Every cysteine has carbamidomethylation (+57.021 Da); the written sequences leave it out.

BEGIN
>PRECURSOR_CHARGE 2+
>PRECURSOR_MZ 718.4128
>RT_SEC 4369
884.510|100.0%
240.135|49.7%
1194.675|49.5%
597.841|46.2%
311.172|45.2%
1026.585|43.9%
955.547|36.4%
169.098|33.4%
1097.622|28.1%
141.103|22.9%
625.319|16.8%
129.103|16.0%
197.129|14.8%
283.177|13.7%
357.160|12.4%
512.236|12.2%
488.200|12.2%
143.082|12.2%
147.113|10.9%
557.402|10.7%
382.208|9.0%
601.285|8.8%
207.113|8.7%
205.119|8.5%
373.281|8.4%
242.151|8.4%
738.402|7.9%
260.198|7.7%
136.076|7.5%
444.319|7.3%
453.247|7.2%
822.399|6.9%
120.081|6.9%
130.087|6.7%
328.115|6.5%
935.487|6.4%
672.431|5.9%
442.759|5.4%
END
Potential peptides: {"AAVPAAAPDDLALLK": "99%"}
Mods: none | Formula: C65H110N16O20 | Monoisotopic mass: 1434.8082 Da | Mass error: +2.0 ppm | Explained intensity: 84% | Bond coverage: 12 of 14 | Protein match: Protein LYRIC (MTDH, Q86UE4) | Species: Homo sapiens | Observed mass: 1434.811 Da | Order not fixed by the main ion series: P8-D9
Identified fragments: y1-18 129.103 | y1-17 130.087 | PA-28 internal 141.103 | b2 143.082 | y1 147.113 | PA internal 169.098 | VP internal 197.129 | PAA internal 240.135 | b3 242.151 | y2 260.198 | PAAA internal 311.172 | PDD internal 328.115 | y3 373.281 | y8^2+ 442.759 | y4 444.319 | PDDLA internal 512.236 | y5 557.402 | y12^2+ 597.841 | PDDLAL internal 625.319 | y6 672.431 | y8 884.510 | y9 955.547 | y10 1026.585 | y11 1097.622 | y12 1194.675

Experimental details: Derived from Homo sapiens. Recorded for this sample: clinical group: histologically normal; time: fetal; material: liver; extract: basic reversed-phase peptide fractionation; method: basic reversed-phase fractionation, LTQ Orbitrap Elite; fraction: 11. Peptides were fragmented with HCD.